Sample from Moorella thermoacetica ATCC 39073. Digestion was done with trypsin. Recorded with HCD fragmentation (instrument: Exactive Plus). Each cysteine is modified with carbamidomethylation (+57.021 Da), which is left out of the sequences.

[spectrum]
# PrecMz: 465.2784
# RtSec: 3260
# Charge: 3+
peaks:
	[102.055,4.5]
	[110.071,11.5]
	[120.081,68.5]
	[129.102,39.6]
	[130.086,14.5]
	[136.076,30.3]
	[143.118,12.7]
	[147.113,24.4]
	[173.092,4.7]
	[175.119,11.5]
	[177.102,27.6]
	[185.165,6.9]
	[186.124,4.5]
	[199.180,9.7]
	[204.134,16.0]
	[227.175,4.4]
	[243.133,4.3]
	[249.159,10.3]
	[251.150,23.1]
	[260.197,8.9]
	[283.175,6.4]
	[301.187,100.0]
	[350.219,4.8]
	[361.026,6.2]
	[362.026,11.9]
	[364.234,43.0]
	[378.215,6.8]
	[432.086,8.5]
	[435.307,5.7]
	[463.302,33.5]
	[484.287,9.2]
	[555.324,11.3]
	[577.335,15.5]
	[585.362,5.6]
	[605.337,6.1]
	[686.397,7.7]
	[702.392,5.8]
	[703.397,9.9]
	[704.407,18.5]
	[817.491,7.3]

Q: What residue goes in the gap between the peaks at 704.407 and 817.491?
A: Peak-to-peak difference 113.084; matches leucine or isoleucine (L/I), residue mass 113.084.

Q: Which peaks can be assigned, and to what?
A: 147.11 [y1] | 204.13 [y2] | 301.19 [y3] | 577.34 [y5] | 251.15 [b2] | 364.23 [b3] | 463.30 [b4] | 704.41 [b7] | 817.49 [b8] | 129.10 [y1-H2O] | 130.09 [y1-NH3] | 186.12 [y2-H2O] | 283.18 [y3-H2O] | 686.40 [b7-H2O] | 435.31 [a4] | 199.18 [int. IL-CO] | 227.18 [int. IL] | 350.22 [int. HLV] | 110.07 [imm. H] | 136.08 [imm. Y]

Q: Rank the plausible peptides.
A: LHLVPSGILYPGK (almost certain)

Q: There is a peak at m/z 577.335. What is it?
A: The ion observed at m/z 577.335 is y5. It represents the last 5 residues (LYPGK), charge 1+.

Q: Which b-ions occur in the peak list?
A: b2, b3, b4, b7 and b8.

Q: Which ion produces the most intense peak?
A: m/z: 301.187 | Ion: y3 | Description: the last 3 residues (PGK), charge 1+